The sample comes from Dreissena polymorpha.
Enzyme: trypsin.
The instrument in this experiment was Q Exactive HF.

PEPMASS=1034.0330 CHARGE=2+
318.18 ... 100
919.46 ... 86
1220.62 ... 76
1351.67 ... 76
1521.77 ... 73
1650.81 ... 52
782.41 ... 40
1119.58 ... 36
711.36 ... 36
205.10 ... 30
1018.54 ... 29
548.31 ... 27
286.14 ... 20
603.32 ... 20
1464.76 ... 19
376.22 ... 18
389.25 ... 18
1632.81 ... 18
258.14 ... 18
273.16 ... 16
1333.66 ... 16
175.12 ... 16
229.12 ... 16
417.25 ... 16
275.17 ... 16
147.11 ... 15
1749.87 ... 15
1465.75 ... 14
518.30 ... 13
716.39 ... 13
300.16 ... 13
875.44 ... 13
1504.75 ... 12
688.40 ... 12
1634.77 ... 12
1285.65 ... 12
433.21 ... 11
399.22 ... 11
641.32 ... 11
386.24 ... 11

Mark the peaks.
y1 +K = 147.11 | y2 +Q = 275.17 | y3 +T = 376.22 | y5 +TA = 548.31 | y6 +Y = 711.36 | y7 +A = 782.41 | y8 +H = 919.46 | y9 +V = 1018.54 | y10 +T = 1119.58 | y11 +T = 1220.62 | y12 +M = 1351.67 | y13 +L = 1464.76 | y14 +G = 1521.77 | y15 +E = 1650.81 | y16 +V = 1749.87 | y16²⁺ = 875.44 | b2 +FG = 205.10 | b3 +I = 318.18 | b4 +V = 417.25 | b6 +EG = 603.32 | b7 +L = 716.39 | b12 = 1285.65 | y2-NH3 = 258.14 | y12-H2O = 1333.66 | y14-NH3 = 1504.75 | y15-H2O = 1632.81 | a4 = 389.25 | a7 = 688.40 | int. VE = 229.12 | int. VEG = 286.14 | int. EGL = 300.16 | int. GIVE = 399.22

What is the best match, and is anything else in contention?
FGIVEGLMTTVHAYTATQK, probability 0.99